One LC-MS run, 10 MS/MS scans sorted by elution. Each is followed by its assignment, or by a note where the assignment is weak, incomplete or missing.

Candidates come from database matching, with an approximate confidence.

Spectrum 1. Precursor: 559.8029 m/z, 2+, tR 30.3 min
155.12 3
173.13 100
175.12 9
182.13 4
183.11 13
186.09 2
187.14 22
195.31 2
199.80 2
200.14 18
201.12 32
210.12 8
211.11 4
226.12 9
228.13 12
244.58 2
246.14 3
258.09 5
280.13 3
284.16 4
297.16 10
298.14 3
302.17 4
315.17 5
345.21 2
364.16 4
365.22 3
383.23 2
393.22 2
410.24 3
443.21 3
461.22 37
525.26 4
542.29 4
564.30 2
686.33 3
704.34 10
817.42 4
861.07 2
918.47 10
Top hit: TVTIS[Formyl]KPC[Carbamidomethyl]GK (medium) / TVTISK[Formyl]PC[Carbamidomethyl]GK (very low)
From protein: Pleiotrophin (Ptn, P63089)
Ions assigned for the leading candidate: 364.16 is y3 | 461.22 is y4 | 704.34 is y6 | 817.42 is y7 | 918.47 is y8 | 201.12 is b2 | 302.17 is b3 | 443.21 is y4-H2O | 686.33 is y6-H2O | 183.11 is b2-H2O | 284.16 is b3-H2O | 173.13 is a2 | 258.09 is int(PC[Carbamidomethyl])

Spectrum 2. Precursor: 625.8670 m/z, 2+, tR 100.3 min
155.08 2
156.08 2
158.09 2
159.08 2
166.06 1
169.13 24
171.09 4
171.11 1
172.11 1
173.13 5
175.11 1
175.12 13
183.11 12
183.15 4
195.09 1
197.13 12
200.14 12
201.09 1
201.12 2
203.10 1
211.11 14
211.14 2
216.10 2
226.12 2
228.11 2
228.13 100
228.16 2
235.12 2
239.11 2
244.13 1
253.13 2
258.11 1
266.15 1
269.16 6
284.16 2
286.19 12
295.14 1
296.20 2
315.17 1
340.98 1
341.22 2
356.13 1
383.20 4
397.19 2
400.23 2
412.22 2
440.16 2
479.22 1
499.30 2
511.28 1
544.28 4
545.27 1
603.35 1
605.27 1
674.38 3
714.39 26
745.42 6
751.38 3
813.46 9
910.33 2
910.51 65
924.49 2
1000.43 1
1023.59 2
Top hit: LNIPVSQVNPR[Methyl] (medium)
Ions assigned: 286.19 is y2 | 400.23 is y3 | 499.30 is y4 | 714.39 is y6 | 813.46 is y7 | 910.51 is y8 | 1023.59 is y9 | 228.13 is b2 | 341.22 is b3 | 172.11 is y1-NH3 | 269.16 is y2-NH3 | 383.20 is y3-NH3 | 211.11 is b2-NH3 | 200.14 is a2 | 169.13 is int(PV-CO) | 183.15 is int(IP-CO) | 197.13 is int(PV) | 211.14 is int(IP) | 216.10 is int(SQ) | 266.15 is int(PVS-H2O) | 284.16 is int(PVS) | 315.17 is int(VSQ) | 412.22 is int(PVSQ)

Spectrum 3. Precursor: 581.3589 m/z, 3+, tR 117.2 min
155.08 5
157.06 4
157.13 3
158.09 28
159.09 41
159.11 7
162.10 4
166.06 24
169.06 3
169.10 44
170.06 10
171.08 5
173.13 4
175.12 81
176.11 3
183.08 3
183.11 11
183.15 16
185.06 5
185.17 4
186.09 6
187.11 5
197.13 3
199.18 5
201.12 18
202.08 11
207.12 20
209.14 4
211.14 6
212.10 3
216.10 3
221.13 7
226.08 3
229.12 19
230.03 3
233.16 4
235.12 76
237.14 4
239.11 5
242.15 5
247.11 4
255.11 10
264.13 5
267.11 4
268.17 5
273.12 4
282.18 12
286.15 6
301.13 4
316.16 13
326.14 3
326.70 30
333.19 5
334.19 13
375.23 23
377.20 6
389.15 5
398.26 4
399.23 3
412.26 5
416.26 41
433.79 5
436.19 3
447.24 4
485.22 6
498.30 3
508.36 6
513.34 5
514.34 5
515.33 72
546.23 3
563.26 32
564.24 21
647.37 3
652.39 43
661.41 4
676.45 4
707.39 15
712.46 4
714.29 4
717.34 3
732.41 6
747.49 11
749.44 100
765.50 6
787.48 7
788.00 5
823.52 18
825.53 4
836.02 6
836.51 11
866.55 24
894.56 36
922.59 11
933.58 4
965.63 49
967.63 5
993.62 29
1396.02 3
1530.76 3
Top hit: APILR[Dimethyl]PAFVPHVLQR (fairly high)
Mods: dimethylation on R5 | Mass error: +1.9 ppm | From protein: RNA-binding protein 42 (Rbm42, Q91V81)
Ions assigned: 175.12 is y1 | 416.26 is y3 | 515.33 is y4 | 652.39 is y5 | 326.70 is y5^2 | 749.44 is y6 | 375.23 is y6^2 | 787.48 is y13^2 | 836.02 is y14^2 | 169.10 is b2 | 282.18 is b3 | 676.45 is b6 | 747.49 is b7 | 894.56 is b8 | 993.62 is b9 | 158.09 is y1-NH3 | 286.15 is y2-NH3 | 399.23 is y3-NH3 | 498.30 is y4-NH3 | 732.41 is y6-NH3 | 965.63 is a9 | 183.15 is int(PI-CO) | 197.13 is int(VP) | 207.12 is int(PH-CO) | 209.14 is int(HV-CO) | 211.14 is int(PI) | 235.12 is int(PH) | 237.14 is int(HV) | 242.15 is int(LQ) | 316.16 is int(PAF) | 334.19 is int(VPH) | 508.36 is int(PILR[Dimethyl])

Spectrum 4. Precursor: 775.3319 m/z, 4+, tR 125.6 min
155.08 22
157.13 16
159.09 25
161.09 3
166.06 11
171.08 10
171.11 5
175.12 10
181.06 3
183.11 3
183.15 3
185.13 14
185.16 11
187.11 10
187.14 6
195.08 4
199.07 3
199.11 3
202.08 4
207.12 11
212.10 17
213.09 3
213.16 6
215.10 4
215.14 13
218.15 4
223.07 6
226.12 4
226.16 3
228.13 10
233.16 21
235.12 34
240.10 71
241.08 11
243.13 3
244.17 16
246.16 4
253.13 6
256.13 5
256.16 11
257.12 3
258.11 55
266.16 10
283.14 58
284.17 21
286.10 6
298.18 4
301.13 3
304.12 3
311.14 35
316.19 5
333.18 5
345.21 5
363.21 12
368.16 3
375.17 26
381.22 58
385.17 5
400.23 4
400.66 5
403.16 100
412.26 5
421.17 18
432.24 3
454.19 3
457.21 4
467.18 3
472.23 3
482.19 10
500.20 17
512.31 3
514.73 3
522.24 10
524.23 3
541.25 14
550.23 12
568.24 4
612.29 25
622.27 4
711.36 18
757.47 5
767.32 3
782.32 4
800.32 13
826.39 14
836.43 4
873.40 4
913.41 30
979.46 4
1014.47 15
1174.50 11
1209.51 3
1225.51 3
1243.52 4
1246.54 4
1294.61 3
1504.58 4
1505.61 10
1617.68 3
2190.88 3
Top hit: EQYFIPGTEDYHLN[Deamidated]SEC[Carbamidomethyl]TSDVAC[Carbamidomethyl]PHK (fairly high)
Mods: deamidation on N14, carbamidomethylation on C17 and carbamidomethylation on C23 | Mass error: -2.7 ppm | From protein: Slit homolog 1 protein (Slit1, Q80TR4)
Ions assigned: 284.17 is y2 | 381.22 is y3 | 541.25 is y4 | 612.29 is y5 | 711.36 is y6 | 826.39 is y7 | 913.41 is y8 | 457.21 is y8^2 | 1014.47 is y9 | 1174.50 is y10 | 1505.61 is y13 | 1209.51 is y21^2 | 258.11 is b2 | 421.17 is b3 | 568.24 is b4 | 266.16 is y2-H2O | 363.21 is y3-H2O | 524.23 is y4-NH3 | 240.10 is b2-H2O | 241.08 is b2-NH3 | 403.16 is b3-H2O | 550.23 is b4-H2O | 155.08 is int(PG) | 171.11 is int(VA) | 187.11 is int(DV-CO) | 207.12 is int(PH-CO) | 215.10 is int(DV) | 235.12 is int(PH) | 256.13 is int(PGT) | 283.14 is int(YF-CO) | 286.10 is int(TSD-H2O) | 301.13 is int(YH) | 304.12 is int(TSD) | 311.14 is int(YF) | 385.17 is int(PGTE) | 500.20 is int(PGTED)

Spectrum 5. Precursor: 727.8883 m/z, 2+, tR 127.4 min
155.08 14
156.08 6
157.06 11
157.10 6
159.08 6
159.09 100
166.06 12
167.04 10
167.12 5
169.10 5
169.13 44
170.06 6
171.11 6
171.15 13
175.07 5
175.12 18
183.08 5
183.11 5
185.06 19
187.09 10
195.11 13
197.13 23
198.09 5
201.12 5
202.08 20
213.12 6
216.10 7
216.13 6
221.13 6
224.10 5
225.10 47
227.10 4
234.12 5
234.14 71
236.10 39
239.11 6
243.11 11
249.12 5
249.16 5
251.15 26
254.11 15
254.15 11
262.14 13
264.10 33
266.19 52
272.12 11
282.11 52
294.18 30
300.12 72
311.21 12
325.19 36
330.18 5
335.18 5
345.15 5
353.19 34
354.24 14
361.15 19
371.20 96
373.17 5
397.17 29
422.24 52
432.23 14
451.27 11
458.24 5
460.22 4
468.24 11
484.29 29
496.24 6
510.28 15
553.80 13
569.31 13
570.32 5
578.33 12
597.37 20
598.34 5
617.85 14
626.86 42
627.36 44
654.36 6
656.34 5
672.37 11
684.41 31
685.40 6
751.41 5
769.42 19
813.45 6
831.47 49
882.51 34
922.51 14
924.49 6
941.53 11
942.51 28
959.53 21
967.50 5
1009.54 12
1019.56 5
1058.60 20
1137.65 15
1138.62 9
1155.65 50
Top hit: [Formyl]-SSPPVQFSLLHSK (medium)
Ions assigned: 234.14 is y2 | 371.20 is y3 | 484.29 is y4 | 597.37 is y5 | 684.41 is y6 | 831.47 is y7 | 959.53 is y8 | 1058.60 is y9 | 1155.65 is y10 | 578.33 is y10^2 | 626.86 is y11^2 | 300.12 is b3 | 397.17 is b4 | 496.24 is b5 | 216.13 is y2-H2O | 353.19 is y3-H2O | 941.53 is y8-H2O | 942.51 is y8-NH3 | 1137.65 is y10-H2O | 1138.62 is y10-NH3 | 617.85 is y11-H2O^2 | 185.06 is b2-H2O | 282.11 is b3-H2O | 175.07 is a2 | 272.12 is a3 | 468.24 is a5 | 167.12 is int(PP-CO) | 169.13 is int(PV-CO) | 183.11 is int(SL-H2O) | 195.11 is int(PP) | 197.13 is int(PV) | 201.12 is int(SL) | 225.10 is int(HS) | 251.15 is int(LH) | 294.18 is int(PPV) | 325.19 is int(PVQ) | 422.24 is int(PPVQ) | 451.27 is int(SLLH) | 569.31 is int(PPVQF) | 656.34 is int(PPVQFS) | 672.37 is int(PVQFSL) | 627.36 is y11^2 13C

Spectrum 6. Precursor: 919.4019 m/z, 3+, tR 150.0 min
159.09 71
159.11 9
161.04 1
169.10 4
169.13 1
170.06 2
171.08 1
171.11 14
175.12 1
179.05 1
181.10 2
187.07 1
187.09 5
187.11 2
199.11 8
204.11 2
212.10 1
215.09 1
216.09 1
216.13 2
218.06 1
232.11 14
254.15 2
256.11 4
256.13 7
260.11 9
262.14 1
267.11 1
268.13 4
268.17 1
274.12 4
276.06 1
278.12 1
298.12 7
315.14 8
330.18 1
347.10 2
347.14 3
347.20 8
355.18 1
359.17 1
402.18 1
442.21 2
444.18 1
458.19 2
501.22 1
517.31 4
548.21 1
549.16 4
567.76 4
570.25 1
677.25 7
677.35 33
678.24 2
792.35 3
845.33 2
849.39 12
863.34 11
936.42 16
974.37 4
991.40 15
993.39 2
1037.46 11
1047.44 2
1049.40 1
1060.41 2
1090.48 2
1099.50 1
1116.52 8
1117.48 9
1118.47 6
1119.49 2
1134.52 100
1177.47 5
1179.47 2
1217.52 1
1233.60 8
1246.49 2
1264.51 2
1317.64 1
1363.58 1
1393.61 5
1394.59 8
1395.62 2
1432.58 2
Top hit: KSDC[Carbamidomethyl]GEWQWSVC[Carbamidomethyl]VPTSGDC[Carbamidomethyl]GLGTR[Methyl] (medium)
Ions assigned: 347.20 is y3 | 517.31 is y5 | 677.35 is y6 | 849.39 is y8 | 936.42 is y9 | 1037.46 is y10 | 1134.52 is y11 | 567.76 is y11^2 | 1233.60 is y12 | 1393.61 is y13 | 216.13 is b2 | 548.21 is b5 | 677.25 is b6 | 863.34 is b7 | 991.40 is b8 | 1177.47 is b9 | 1264.51 is b10 | 1363.58 is b11 | 330.18 is y3-NH3 | 1116.52 is y11-H2O | 1117.48 is y11-NH3 | 199.11 is b2-NH3 | 845.33 is b7-H2O | 974.37 is b8-NH3 | 1246.49 is b10-H2O | 159.11 is int(SV-CO) | 169.10 is int(SV-H2O) | 171.11 is int(GL) | 187.07 is int(GE) | 187.11 is int(SV) | 218.06 is int(C[Carbamidomethyl]G) | 232.11 is int(VC[Carbamidomethyl]-CO) | 256.11 is int(WS-H2O) | 260.11 is int(VC[Carbamidomethyl]) | 274.12 is int(WS) | 276.06 is int(DC[Carbamidomethyl]) | 315.14 is int(WQ) | 347.10 is int(C[Carbamidomethyl]GE) | 347.14 is int(SVC[Carbamidomethyl]) | 359.17 is int(VC[Carbamidomethyl]V) | 402.18 is int(QWS) | 458.19 is int(PTSGD) | 159.09 is imm(W)

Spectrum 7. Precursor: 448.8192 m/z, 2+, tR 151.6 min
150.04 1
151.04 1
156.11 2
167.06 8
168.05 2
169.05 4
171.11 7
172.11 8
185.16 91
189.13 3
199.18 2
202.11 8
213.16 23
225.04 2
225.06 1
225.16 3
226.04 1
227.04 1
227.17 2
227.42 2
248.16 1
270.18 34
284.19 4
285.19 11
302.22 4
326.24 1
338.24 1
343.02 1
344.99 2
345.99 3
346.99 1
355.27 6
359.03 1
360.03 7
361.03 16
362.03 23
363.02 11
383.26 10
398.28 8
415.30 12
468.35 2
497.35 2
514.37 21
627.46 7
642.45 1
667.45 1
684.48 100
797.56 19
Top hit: VLGLVLLR[Methyl] (fairly high)
Mods: methylation on R8 | Mass error: +2.2 ppm | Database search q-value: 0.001
Ions assigned: 189.13 is y1 | 302.22 is y2 | 415.30 is y3 | 514.37 is y4 | 627.46 is y5 | 684.48 is y6 | 797.56 is y7 | 213.16 is b2 | 270.18 is b3 | 383.26 is b4 | 172.11 is y1-NH3 | 285.19 is y2-NH3 | 398.28 is y3-NH3 | 497.35 is y4-NH3 | 667.45 is y6-NH3 | 185.16 is a2 | 355.27 is a4 | 171.11 is int(LG) | 199.18 is int(LL-CO) | 227.17 is int(LL) | 326.24 is int(LVL)

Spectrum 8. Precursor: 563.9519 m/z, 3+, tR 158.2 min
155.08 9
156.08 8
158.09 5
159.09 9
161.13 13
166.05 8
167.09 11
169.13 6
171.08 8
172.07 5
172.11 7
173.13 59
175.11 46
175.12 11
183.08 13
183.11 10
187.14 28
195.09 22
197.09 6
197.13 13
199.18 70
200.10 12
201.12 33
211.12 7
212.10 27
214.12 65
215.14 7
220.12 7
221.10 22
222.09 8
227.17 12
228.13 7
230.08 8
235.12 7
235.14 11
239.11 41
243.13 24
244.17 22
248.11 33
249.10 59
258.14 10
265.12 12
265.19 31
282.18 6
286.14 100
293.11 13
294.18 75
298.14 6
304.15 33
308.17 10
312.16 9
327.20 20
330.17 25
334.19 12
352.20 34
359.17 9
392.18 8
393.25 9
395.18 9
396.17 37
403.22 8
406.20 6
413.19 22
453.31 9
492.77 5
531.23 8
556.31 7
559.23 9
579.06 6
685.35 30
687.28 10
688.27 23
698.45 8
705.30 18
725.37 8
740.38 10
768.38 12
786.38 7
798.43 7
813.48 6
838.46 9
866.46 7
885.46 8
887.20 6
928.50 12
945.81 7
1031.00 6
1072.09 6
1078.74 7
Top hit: QHFYEVSLEYVFK via the M+1 peak (high)
Mods: none | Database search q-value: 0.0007 | From protein: Rho GTPase-activating protein 26 (Arhgap26, Q6ZQ82)
Ions assigned: 294.18 is y2 | 393.25 is y3 | 197.13 is y3^2 | 556.31 is y4 | 685.35 is y5 | 798.43 is y6 | 885.46 is y7 | 492.77 is y8^2 | 413.19 is b3 | 705.30 is b5 | 248.11 is b2-H2O | 249.10 is b2-NH3 | 395.18 is b3-H2O | 396.17 is b3-NH3 | 559.23 is b4-NH3 | 687.28 is b5-H2O | 688.27 is b5-NH3 | 312.16 is int(SLE-H2O) | 330.17 is int(SLE) | 392.18 is int(YEV) | 406.20 is int(LEY)

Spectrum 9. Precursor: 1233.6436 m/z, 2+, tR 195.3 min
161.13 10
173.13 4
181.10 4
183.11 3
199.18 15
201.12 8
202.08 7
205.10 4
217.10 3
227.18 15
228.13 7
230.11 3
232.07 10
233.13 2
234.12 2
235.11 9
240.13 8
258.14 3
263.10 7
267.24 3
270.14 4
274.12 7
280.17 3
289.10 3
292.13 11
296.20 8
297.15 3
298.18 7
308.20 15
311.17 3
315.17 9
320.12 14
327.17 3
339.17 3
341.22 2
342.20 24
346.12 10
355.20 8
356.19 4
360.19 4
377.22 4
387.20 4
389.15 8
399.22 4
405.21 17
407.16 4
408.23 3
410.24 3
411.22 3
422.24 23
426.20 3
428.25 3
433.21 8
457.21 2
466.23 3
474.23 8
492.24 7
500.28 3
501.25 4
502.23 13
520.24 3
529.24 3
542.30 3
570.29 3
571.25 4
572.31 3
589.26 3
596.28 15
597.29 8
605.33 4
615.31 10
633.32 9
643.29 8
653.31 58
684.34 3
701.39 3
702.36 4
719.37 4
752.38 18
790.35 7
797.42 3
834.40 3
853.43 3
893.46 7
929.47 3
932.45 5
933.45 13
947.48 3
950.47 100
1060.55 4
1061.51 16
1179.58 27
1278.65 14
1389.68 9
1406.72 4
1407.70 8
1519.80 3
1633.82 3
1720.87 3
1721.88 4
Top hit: LLDFGSLSNLQVTQPTVGM[Carbamidomethyl]NFK (fairly high)
Mods: carbamidomethylation on M19 | Mass error: +4.1 ppm | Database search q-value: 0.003 | From protein: Small ribosomal subunit protein eS17 (Rps17, P63276)
Ions assigned: 408.23 is y3 | 596.28 is y4 | 653.31 is y5 | 752.38 is y6 | 853.43 is y7 | 950.47 is y8 | 1179.58 is y10 | 1278.65 is y11 | 1406.72 is y12 | 1519.80 is y13 | 1720.87 is y15 | 227.18 is b2 | 342.20 is b3 | 633.32 is b6 | 947.48 is b9 | 933.45 is y8-NH3 | 1061.51 is y9-NH3 | 1389.68 is y12-NH3 | 615.31 is b6-H2O | 929.47 is b9-H2O | 199.18 is a2 | 605.33 is a6 | 173.13 is int(SL-CO) | 183.11 is int(SL-H2O) | 201.12 is int(SL) | 202.08 is int(SN) | 205.10 is int(FG) | 228.13 is int(NL) | 230.11 is int(TQ) | 235.11 is int(DF-CO) | 240.13 is int(GSL-H2O) | 258.14 is int(GSL) | 263.10 is int(DF) | 274.12 is int(FGS-H2O) | 280.17 is int(PTV-H2O) | 292.13 is int(FGS) | 297.15 is int(LSN-H2O) | 298.18 is int(PTV) | 315.17 is int(LSN) | 320.12 is int(DFG) | 327.17 is int(TQP) | 341.22 is int(LQV) | 355.20 is int(PTVG) | 356.19 is int(NLQ) | 405.21 is int(FGSL) | 407.16 is int(DFGS) | 428.25 is int(LSNL) | 433.21 is int(LDFG) | 1721.88 is y15 13C

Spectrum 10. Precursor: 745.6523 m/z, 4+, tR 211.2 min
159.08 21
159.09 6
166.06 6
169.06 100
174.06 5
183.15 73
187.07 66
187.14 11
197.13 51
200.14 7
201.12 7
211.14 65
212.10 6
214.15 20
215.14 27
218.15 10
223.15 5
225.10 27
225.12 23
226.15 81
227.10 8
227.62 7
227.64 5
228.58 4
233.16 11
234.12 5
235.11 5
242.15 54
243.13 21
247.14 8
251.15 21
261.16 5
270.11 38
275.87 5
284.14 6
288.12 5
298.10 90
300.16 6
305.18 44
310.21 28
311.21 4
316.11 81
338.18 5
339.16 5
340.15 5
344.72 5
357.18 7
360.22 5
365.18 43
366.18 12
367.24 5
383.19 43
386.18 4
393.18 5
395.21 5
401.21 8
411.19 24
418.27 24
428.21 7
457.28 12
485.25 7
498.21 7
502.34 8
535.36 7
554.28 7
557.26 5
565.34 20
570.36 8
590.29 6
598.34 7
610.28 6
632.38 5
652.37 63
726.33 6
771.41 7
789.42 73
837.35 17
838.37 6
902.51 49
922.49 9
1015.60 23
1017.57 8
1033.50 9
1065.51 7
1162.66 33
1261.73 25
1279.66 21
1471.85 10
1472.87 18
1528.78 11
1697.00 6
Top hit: EGEIQLDLHSC[Carbamidomethyl]PKPIVFIIHSFLSAK via the M+1 peak (high)
Mods: carbamidomethylation on C11 | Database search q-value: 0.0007 | From protein: Beta-1-syntrophin (Sntb1, Q99L88)
Ions assigned: 218.15 is y2 | 305.18 is y3 | 418.27 is y4 | 565.34 is y5 | 652.37 is y6 | 789.42 is y7 | 395.21 is y7^2 | 902.51 is y8 | 1015.60 is y9 | 1162.66 is y10 | 1261.73 is y11 | 1471.85 is y13 | 1697.00 is y15 | 187.07 is b2 | 316.11 is b3 | 557.26 is b5 | 200.14 is y2-H2O | 201.12 is y2-NH3 | 771.41 is y7-H2O | 169.06 is b2-H2O | 298.10 is b3-H2O | 411.19 is b4-H2O | 159.08 is a2 | 288.12 is a3 | 183.15 is int(PI-CO) | 211.14 is int(PI) | 214.15 is int(IQ-CO) | 215.14 is int(EI-CO) | 223.15 is int(LH-CO) | 225.10 is int(HS) | 225.12 is int(EI-H2O) | 226.15 is int(PK) | 233.16 is int(FI-CO) | 235.11 is int(SF) | 242.15 is int(IQ) | 243.13 is int(EI) | 247.14 is int(VF) | 251.15 is int(LH) | 261.16 is int(FI) | 300.16 is int(GEI) | 310.21 is int(PIV) | 338.18 is int(LHS) | 357.18 is int(QLD) | 366.18 is int(DLH) | 428.21 is int(GEIQ) | 457.28 is int(PIVF) | 485.25 is int(IHSF) | 498.21 is int(LHSC[Carbamidomethyl]) | 535.36 is int(PKPIV) | 570.36 is int(PIVFI)

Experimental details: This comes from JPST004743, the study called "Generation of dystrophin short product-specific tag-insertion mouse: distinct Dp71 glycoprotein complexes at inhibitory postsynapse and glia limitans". Taxonomy: Mus musculus. The sample was digested using trypsin. Spectra from Q Exactive, fragmentation method HCD.